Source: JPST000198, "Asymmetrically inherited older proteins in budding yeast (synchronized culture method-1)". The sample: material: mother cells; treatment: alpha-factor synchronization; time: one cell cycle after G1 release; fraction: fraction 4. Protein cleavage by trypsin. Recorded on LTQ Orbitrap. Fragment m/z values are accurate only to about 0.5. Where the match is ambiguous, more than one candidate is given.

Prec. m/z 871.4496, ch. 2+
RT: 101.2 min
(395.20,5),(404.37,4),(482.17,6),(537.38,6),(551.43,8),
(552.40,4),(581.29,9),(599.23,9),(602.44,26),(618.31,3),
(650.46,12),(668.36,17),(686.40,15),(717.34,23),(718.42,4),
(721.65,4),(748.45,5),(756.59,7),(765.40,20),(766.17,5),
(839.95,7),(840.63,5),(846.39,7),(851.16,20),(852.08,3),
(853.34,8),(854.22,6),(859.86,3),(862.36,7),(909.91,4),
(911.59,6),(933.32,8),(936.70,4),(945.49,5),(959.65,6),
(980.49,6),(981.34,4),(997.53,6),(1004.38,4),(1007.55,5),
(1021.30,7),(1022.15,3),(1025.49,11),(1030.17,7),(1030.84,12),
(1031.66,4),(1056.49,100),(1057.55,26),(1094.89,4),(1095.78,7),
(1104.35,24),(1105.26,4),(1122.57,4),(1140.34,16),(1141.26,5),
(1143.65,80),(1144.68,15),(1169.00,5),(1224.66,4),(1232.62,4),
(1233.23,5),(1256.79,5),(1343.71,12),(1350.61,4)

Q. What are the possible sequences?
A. VLWSLSPLEDPLGC(+57.02)R
Probability correct: 0.99

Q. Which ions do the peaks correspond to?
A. {"602.44": "y5", "717.34": "y6", "846.39": "y7", "1056.49": "y9", "1143.65": "y10", "1343.71": "y12", "599.23": "b5", "686.40": "b6", "1025.49": "b9", "1350.61": "b12", "581.29": "b5-H2O", "668.36": "b6-H2O", "1007.55": "b9-H2O", "1122.57": "b10-H2O", "997.53": "a9", "765.40": "b7-H2O or y13^2", "718.42": "y6+i", "1057.55": "y9+i", "1144.68": "y10+i"}

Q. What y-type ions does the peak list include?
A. y5, y6, y7, y9, y10 and y12.

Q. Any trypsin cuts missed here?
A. No, none.

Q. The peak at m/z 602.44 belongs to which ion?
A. The ion y5 gives the peak at m/z 602.44; it corresponds to the last 5 residues (PLGCR), charge 1+.